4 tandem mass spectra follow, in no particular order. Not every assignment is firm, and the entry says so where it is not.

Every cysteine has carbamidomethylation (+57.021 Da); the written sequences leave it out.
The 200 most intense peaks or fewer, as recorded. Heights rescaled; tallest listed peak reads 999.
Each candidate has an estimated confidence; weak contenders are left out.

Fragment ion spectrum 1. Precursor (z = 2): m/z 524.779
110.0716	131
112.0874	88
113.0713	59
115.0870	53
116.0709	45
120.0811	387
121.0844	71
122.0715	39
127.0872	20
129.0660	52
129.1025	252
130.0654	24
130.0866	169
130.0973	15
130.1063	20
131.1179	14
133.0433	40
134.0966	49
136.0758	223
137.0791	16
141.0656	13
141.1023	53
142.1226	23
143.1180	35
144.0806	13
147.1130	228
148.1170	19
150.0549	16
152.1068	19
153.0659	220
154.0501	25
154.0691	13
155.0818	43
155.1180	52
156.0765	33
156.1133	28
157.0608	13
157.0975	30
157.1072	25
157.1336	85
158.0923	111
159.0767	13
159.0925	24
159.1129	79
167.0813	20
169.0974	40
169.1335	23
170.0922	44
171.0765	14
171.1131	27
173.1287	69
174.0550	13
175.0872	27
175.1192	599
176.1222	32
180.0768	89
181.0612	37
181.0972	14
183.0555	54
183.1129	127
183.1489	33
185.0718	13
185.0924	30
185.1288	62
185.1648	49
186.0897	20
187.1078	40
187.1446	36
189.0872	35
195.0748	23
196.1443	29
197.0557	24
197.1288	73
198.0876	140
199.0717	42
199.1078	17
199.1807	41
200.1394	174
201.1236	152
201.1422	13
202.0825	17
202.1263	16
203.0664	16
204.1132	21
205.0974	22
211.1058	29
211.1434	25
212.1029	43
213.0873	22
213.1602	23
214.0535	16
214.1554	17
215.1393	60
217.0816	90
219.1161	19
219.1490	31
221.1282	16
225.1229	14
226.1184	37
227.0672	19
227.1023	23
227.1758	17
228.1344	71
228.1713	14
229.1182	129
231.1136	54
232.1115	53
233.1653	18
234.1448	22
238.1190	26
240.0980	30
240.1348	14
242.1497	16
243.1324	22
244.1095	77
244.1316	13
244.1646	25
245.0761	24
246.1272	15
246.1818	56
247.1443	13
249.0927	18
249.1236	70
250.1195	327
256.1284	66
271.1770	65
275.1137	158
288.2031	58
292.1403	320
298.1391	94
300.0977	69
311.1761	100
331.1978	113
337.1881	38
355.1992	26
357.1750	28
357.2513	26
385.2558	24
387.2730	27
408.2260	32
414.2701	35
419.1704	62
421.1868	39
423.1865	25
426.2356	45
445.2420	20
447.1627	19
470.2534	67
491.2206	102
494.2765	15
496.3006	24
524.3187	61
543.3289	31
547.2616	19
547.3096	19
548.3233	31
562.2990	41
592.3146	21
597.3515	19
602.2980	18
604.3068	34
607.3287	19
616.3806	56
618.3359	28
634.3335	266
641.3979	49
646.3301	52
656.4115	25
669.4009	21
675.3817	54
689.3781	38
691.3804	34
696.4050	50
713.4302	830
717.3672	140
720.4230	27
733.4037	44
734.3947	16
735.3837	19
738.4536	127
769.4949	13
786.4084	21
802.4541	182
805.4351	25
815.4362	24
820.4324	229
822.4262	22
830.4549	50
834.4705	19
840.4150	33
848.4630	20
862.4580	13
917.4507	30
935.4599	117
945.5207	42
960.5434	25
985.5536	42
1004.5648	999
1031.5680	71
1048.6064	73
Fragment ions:
175.12  y1 +R
288.20  y2 +L
387.27  y3 +V
634.33  y5 +SC
733.40  y6 +V
820.43  y7 +S
935.46  y8 +D
229.12  b2 +LD
157.11  y1-H2O
158.09  y1-NH3
271.18  y2-NH3
917.45  y8-H2O
211.11  b2-H2O
298.14  b3-H2O
201.12  a2
112.09  imm(R-NH3)
133.04  imm(C(cam))
176.12  y1 M+1
202.13  a2 M+1
Possible peptides:
1. LDSVSCVLR: 85%
2. something unlisted: 15%
Matched intensity: 17%
Neutral mass: 1047.543 Da

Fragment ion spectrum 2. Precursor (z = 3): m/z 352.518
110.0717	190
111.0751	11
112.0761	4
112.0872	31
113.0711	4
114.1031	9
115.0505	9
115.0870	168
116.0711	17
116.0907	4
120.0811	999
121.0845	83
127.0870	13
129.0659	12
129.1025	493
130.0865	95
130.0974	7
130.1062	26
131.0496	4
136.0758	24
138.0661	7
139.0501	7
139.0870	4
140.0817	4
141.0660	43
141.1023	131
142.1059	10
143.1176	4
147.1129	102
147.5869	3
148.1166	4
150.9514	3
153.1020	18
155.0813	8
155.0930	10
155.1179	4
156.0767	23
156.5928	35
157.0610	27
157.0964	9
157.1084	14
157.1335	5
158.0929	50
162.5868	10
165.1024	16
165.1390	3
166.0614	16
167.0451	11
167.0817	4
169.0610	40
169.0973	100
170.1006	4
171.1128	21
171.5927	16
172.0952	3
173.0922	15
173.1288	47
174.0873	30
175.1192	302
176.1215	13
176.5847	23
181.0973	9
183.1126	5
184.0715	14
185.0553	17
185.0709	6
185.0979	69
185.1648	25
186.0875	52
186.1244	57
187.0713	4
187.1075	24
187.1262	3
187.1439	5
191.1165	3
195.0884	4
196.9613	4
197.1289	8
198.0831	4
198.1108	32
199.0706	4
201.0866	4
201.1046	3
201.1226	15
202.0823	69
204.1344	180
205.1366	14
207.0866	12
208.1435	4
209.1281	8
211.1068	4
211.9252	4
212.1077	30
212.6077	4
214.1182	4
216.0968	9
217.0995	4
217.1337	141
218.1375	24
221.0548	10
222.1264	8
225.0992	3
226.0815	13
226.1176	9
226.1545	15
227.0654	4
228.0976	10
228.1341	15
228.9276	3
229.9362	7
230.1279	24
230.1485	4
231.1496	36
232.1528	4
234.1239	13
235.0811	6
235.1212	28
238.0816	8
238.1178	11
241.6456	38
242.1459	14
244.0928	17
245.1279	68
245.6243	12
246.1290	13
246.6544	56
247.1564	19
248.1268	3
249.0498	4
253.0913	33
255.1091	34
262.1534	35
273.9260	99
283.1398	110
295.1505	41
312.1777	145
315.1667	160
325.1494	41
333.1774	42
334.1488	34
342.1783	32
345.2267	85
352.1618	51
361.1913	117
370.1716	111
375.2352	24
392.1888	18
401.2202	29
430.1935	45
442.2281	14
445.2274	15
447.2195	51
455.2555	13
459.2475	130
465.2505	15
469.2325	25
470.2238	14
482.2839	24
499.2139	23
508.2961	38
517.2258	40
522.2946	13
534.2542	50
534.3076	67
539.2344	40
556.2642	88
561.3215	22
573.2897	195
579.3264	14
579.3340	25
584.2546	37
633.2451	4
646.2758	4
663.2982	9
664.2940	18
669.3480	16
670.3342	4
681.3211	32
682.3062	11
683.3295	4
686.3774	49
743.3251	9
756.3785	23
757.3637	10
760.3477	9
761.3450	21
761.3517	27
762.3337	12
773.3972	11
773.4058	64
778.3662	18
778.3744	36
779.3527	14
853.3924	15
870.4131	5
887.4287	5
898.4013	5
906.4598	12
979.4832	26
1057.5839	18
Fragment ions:
175.12  y1 +R
312.18  y2 +H
156.59  y2²⁺
459.25  y3 +F
230.13  y3²⁺
573.29  y4 +N
686.38  y5 +L
773.41  y6 +S
169.10  b2 +PA
283.14  b3 +N
370.17  b4 +S
157.11  y1-H2O
158.09  y1-NH3
295.15  y2-NH3
556.26  y4-NH3
669.35  y5-NH3
756.38  y6-NH3
465.25  b5-H2O
141.10  a2
342.18  a4
173.13  internal-SL-CO
174.09  internal-NS-CO
183.11  internal-SL-H2O
184.07  internal-NS-H2O
186.09  internal-AN
201.12  internal-SL
202.08  internal-NS
228.13  internal-LN
315.17  internal-NSL
110.07  imm(H)
112.09  imm(R-NH3)
120.08  imm(F)
111.08  imm(H) M+1
121.08  imm(F) M+1
142.11  a2 M+1
157.10  y2²⁺ M+1
170.10  b2 M+1
176.12  y1 M+1
Possible peptides:
1. PANSLNFHR: 99%
Matched intensity: 46%
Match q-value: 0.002
Neutral mass: 1054.532 Da

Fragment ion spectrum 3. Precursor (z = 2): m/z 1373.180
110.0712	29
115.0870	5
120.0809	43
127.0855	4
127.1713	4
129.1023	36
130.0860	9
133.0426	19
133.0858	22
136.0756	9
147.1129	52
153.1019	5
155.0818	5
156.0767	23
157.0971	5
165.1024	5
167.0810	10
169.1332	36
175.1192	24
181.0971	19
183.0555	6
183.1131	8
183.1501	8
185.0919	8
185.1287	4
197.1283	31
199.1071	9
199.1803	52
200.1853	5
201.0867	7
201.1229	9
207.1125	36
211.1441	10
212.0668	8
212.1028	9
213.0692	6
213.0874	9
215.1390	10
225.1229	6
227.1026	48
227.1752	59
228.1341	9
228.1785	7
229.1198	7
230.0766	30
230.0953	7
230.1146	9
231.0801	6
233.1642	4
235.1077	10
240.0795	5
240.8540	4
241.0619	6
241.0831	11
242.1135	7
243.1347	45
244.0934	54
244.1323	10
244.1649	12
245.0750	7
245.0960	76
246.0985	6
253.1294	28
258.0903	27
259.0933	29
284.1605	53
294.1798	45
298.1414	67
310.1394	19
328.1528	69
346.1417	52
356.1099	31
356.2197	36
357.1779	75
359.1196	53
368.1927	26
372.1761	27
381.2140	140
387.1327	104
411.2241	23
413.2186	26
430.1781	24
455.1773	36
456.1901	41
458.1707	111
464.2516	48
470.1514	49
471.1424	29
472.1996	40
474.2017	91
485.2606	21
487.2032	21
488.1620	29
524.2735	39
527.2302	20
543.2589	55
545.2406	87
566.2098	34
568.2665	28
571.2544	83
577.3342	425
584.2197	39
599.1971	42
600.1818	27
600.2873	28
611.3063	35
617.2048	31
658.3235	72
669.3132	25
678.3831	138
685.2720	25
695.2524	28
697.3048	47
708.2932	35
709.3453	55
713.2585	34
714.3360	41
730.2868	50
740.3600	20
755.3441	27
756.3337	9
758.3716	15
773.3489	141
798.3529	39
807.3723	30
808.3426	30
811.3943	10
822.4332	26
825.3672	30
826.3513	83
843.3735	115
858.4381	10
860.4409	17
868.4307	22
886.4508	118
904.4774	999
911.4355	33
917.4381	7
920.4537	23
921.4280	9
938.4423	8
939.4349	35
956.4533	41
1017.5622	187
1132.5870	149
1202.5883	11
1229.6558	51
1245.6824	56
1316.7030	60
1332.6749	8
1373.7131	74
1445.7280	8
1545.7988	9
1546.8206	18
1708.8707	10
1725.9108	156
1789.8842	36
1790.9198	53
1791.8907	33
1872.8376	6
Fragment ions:
147.11  y1 +K
294.18  y2 +F
227.18  b2 +LL
356.22  b3 +E
485.26  b4 +E
600.29  b5 +D
714.34  b6 +N
843.37  b7 +E
956.45  b8 +L
129.10  y1-H2O
130.09  y1-NH3
886.45  y16-NH3²⁺
697.30  b6-NH3
825.37  b7-H2O
826.35  b7-NH3
938.44  b8-H2O
939.43  b8-NH3
199.18  a2
120.08  imm(F)
200.19  a2 M+1
228.18  b2 M+1
Possible peptides:
1. LLEEDNELPMTQ(deam)AIDIPETPVTFK via the M+1 peak: 70%
2. LLEEDNELPMTQAIDIPETPVTFK via the M+2 peak: 10%
3. something unlisted: 20%
The extra dalton could be deamidation or an isotope peak.
Neutral mass: 2744.345 Da (M+1 peak)

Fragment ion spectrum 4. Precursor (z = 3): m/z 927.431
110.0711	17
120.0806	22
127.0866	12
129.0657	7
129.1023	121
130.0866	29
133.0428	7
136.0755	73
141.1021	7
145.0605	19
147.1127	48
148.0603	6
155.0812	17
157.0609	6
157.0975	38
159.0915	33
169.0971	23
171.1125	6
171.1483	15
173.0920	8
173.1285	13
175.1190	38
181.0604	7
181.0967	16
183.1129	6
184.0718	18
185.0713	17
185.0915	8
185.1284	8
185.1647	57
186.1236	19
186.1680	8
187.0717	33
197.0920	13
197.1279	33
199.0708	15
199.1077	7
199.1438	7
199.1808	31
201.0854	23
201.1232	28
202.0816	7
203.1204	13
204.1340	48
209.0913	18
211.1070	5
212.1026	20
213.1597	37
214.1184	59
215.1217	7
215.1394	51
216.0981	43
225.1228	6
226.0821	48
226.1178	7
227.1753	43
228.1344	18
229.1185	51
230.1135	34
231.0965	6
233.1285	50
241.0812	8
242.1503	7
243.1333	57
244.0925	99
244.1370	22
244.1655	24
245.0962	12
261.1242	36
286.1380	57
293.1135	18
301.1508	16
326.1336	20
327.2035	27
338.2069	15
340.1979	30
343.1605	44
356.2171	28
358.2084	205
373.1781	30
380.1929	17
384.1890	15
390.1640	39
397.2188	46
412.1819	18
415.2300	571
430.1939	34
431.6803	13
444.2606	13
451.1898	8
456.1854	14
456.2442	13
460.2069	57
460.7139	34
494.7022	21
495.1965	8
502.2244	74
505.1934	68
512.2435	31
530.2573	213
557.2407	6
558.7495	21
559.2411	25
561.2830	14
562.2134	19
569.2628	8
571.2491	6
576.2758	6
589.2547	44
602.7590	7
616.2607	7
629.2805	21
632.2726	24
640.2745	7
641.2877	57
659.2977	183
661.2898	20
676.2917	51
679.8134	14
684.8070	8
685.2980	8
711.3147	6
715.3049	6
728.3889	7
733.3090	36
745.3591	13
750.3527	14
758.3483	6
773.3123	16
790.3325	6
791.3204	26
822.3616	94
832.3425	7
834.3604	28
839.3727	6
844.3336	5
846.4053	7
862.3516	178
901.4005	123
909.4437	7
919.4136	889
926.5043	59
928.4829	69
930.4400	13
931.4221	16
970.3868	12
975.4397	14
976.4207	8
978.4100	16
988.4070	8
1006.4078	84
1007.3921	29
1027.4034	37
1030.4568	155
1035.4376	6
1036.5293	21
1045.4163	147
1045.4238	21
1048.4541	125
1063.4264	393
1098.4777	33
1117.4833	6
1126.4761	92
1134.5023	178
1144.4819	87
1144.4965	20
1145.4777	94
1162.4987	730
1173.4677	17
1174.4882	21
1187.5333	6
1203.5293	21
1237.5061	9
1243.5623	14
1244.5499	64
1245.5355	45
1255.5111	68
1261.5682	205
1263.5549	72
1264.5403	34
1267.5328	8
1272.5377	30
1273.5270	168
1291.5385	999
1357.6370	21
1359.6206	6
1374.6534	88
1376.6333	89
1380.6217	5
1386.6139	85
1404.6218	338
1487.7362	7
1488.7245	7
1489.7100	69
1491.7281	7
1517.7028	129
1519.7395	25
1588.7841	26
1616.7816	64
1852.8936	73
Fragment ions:
147.11  y1 +K
204.13  y2 +G
358.21  y4 +PG
415.23  y5 +G
530.26  y6 +D
659.30  y7 +E
822.36  y8 +Y
919.41  y9 +P
460.21  y9²⁺
1048.45  y10 +E
1261.57  y12 +VN
1374.65  y13 +L
1487.74  y14 +I
373.18  b3 +SRE
502.22  b4 +E
589.25  b5 +S
676.29  b6 +S
733.31  b7 +G
862.35  b8 +E
431.68  b8²⁺
1006.41  b10 +GS
1063.43  b11 +G
1162.50  b12 +V
1291.54  b13 +E
1404.62  b14 +I
1517.70  b15 +L
1616.78  b16 +V
930.44  b18²⁺ +NE
129.10  y1-H2O
130.09  y1-NH3
186.12  y2-H2O
340.20  y4-H2O
512.24  y6-H2O
641.29  y7-H2O
901.40  y9-H2O
1144.50  y11-H2O
1243.56  y12-H2O
1244.55  y12-NH3
1357.64  y13-NH3
571.25  b5-H2O
715.30  b7-H2O
844.33  b8-H2O
451.19  b9-H2O²⁺
494.70  b10-H2O²⁺
495.20  b10-NH3²⁺
1045.42  b11-H2O
1144.48  b12-H2O
1145.48  b12-NH3
1273.53  b13-H2O
1386.61  b14-H2O
750.35  b15-H2O²⁺
834.36  a8
978.41  a10
1035.44  a11
1134.50  a12
1376.63  a14
1489.71  a15
1588.78  a16
127.09  internal-GP-CO
145.06  internal-SG
155.08  internal-GP
157.10  internal-GV
184.07  internal-GSG-H2O
185.16  internal-LV-CO
187.07  internal-GE
199.18  internal-IL-CO
201.12  internal-VE-CO
202.08  internal-GSG
211.11  internal-VE-H2O
212.10  internal-GPG
213.16  internal-LV
214.12  internal-VN
215.14  internal-EI-CO
216.10  internal-NE-CO
225.12  internal-EI-H2O
226.08  internal-NE-H2O
227.18  internal-IL
229.12  internal-VE
233.13  internal-PY-CO
243.13  internal-EI
244.09  internal-NE
261.12  internal-PY
286.14  internal-GVE
293.11  internal-YE
301.15  internal-GSGV
327.20  internal-LVN
338.21  internal-EIL-H2O
343.16  internal-VNE
356.22  internal-EIL
390.16  internal-EPY
456.24  internal-LVNE
505.19  internal-PYED
562.21  internal-PYEDG
136.08  imm(Y)
186.17  internal-LV-CO M+1
215.12  internal-VN M+1
244.14  internal-EI M+1
245.10  internal-NE M+1
Possible peptides:
1. SREESSGEGSGVEILVNEPYEDGPGGK via the M+2 peak: 99%
Matched intensity: 81%
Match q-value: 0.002
Neutral mass: 2779.271 Da (M+2 peak)

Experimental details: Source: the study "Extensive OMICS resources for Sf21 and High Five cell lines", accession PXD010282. Species listed for the study: Spodoptera frugiperda and Trichoplusia ni. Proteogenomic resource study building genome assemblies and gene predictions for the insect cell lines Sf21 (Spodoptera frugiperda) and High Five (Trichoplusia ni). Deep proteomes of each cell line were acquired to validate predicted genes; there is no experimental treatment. Protease: trypsin. The peak lists were processed by MaxQuant, which moves fragments of known charge to their 1+ m/z.